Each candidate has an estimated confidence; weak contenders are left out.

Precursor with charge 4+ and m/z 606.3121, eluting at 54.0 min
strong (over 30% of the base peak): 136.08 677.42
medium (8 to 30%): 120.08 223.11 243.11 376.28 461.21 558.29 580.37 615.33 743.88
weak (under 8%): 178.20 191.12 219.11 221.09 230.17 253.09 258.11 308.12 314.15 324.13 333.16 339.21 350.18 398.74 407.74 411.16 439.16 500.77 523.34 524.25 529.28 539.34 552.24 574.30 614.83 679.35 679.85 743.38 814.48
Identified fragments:
mz,ion
677.42,y4
136.08,immonium Y
580.37,y3
120.08,immonium F
376.28,y1
461.21,b4
743.88,y12^2+i
243.11,NQ internal
615.33,y9^2+i
558.29,y8^2
614.83,y9^2
743.38,y12^2
574.30,b5
230.17,whole tag
523.34,y2
339.21,y4^2
439.16,DADH internal
500.77,y7^2
679.85,y10^2+i
324.13,ADH internal
407.74,y5^2
679.35,y10^2
314.15,ANQ internal
814.48,y5
333.16,b3
253.09,DH internal
191.12,a2
221.09,YG internal
308.12,SYG internal
258.11,GAE internal
219.11,b2
Top hit: FANQILSYGAELDADHPGFK[+229.1629]
Est. probability: 99%
Elemental formula: C108[13C]4H165N26[15N]O33; Error: +1.0 ppm; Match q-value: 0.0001; From protein: Phenylalanine-4-hydroxylase (Pah, P16331); Position in protein: 131-150; Precursor neutral mass: 2421.219 Da

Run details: Sample from Mus musculus. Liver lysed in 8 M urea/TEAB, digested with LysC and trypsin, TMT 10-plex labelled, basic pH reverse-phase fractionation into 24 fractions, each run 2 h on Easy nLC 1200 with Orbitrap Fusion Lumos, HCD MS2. Recorded for this sample: run type: fraction series; material: liver; genotype: Hlcs floxed; time: 24 h fasted; tmt mix: eGFP-injected control and iCre-injected Hlcs liver knockout; fraction: 2. Digestion enzyme: trypsin. Note that the data were acquired on Orbitrap Fusion Lumos with HCD fragmentation.